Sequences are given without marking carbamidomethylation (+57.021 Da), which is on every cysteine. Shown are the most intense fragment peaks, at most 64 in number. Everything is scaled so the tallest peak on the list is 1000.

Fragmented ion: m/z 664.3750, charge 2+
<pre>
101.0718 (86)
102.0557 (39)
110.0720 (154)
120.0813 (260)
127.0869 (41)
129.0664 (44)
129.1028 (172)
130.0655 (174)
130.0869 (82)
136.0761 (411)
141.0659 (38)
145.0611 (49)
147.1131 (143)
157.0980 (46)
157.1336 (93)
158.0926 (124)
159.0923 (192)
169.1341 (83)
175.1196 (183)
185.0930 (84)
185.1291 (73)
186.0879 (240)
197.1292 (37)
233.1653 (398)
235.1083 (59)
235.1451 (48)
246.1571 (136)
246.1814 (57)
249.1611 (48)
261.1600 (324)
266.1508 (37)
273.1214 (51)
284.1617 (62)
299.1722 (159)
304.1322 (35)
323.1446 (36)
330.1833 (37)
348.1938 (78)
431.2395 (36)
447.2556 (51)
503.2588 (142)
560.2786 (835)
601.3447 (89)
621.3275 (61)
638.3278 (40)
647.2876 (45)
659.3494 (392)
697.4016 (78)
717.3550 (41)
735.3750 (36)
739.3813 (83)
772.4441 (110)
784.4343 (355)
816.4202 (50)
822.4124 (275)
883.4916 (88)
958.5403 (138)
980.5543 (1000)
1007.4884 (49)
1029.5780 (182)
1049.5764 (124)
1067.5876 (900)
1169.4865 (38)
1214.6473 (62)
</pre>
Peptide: IFSPVSHLNSVK (firm, 99%)
Modified residues: none
Elemental formula: C61H98N16O17
Cleavages seen: 8 of 11
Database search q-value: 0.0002
What each peak is: 147.1131 y1 | 246.1814 y2 | 447.2556 y4 | 697.4016 y6 | 784.4343 y7 | 980.5543 y9 | 1067.5876 y10 | 1214.6473 y11 | 261.1600 b2 | 348.1938 b3 | 129.1028 y1-H2O | 130.0869 y1-NH3 | 1049.5764 y10-H2O | 330.1833 b3-H2O | 233.1653 a2 | 157.0980 internal SP-CO | 169.1341 internal PV-CO | 185.0930 internal SP | 197.1292 internal PV | 235.1083 internal FS | 266.1508 internal SPV-H2O | 284.1617 internal SPV | 110.0720 imm(H) | 120.0813 imm(F)

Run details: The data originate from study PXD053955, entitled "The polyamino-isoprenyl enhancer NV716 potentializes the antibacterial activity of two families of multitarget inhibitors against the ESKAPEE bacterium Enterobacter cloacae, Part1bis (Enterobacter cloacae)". Origin (species): Enterobacter cloacae. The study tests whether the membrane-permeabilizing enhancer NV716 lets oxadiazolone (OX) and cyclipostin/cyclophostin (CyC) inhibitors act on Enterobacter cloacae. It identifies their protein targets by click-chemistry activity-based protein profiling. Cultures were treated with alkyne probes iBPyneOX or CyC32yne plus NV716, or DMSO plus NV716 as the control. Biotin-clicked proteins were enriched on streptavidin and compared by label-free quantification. Sample details: strain: ATCC 23355; material: cell lysate; extract: streptavidin enrichment of click-labelled proteins. Digest: trypsin. Instrument of acquisition: Q Exactive Plus. Charge deconvolution was applied to those fragments whose charge was readable.